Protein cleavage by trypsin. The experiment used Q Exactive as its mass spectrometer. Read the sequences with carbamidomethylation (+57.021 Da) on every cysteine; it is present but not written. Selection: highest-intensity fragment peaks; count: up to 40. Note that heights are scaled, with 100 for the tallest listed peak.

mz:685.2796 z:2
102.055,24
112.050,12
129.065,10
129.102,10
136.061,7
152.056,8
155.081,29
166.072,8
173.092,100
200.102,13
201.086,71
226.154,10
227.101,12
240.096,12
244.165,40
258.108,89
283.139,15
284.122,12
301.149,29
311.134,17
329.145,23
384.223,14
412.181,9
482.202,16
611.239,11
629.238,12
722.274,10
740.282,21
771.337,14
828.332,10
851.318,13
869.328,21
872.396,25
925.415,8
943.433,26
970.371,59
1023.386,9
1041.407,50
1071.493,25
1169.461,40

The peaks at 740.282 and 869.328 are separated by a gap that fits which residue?
Measured gap 129.046 versus residue mass 129.043: a match to glutamate (E).

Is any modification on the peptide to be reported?
Yes - phosphorylation on T11.

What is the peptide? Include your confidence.
- AEGAATEEEGT(+79.97)PK (very strong)

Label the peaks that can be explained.
immonium E at 102.06, GA internal at 129.07, y1-H2O at 129.10, a2 at 173.09, GAA internal at 200.10, b2 at 201.09, y2-H2O at 226.15, b3-H2O at 240.10, y2 at 244.17, b3 at 258.11, a4 at 301.15, b4-H2O at 311.13, b4 at 329.15, y4-H3PO4 at 384.22, y4 at 482.20, y5 at 611.24, y6-H2O at 722.27, y6 at 740.28, y7-H2O at 851.32, y7 at 869.33, y8-H3PO4 at 872.40, y9-H3PO4 at 943.43, y8 at 970.37, y9 at 1041.41, y11-H3PO4 at 1071.49, y11 at 1169.46